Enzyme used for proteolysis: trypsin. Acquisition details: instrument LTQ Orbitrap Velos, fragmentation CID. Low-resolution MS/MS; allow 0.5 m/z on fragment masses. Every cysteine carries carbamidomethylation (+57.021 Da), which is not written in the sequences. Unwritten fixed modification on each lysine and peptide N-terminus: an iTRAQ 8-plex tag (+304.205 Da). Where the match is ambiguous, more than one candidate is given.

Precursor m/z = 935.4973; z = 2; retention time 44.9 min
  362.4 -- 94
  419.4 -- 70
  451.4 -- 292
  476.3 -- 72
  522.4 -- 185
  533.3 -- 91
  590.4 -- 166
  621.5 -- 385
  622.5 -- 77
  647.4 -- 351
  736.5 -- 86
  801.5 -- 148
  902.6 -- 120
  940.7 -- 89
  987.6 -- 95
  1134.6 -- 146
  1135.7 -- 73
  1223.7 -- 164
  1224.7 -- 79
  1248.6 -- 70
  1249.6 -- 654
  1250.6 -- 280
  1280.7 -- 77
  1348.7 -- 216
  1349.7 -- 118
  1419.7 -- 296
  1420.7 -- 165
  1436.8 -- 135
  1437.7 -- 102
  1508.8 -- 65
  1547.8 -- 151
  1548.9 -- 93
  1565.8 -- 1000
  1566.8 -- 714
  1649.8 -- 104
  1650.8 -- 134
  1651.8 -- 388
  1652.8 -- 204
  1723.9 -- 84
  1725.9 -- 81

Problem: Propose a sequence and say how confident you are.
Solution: GGGGGGPGEGFDVAK (99%)

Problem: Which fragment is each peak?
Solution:
* 362.4 = b1
* 419.4 = b2
* 451.4 = y1
* 476.3 = b3
* 522.4 = y2
* 533.3 = b4
* 590.4 = b5
* 621.5 = y3
* 622.5 = y3 M+1
* 647.4 = b6
* 736.5 = y4
* 801.5 = b8
* 940.7 = y6
* 987.6 = b10
* 1134.6 = b11
* 1135.7 = b11 M+1
* 1223.7 = y9
* 1224.7 = y9 M+1
* 1249.6 = b12
* 1250.6 = b12 M+1
* 1280.7 = y10
* 1348.7 = b13
* 1349.7 = b13 M+1
* 1419.7 = b14
* 1420.7 = b14 M+1
* 1508.8 = y14

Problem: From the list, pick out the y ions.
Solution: y1, y2, y3, y4, y6, y9, y10 and y14.

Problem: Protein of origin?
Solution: Developmentally-regulated GTP-binding protein 1 (Drg1, Q5I0F0, Rattus norvegicus), residues 47 to 61.

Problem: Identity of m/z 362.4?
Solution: m/z 362.4 is assigned as b1, that is, the first residue (G), charge 1+.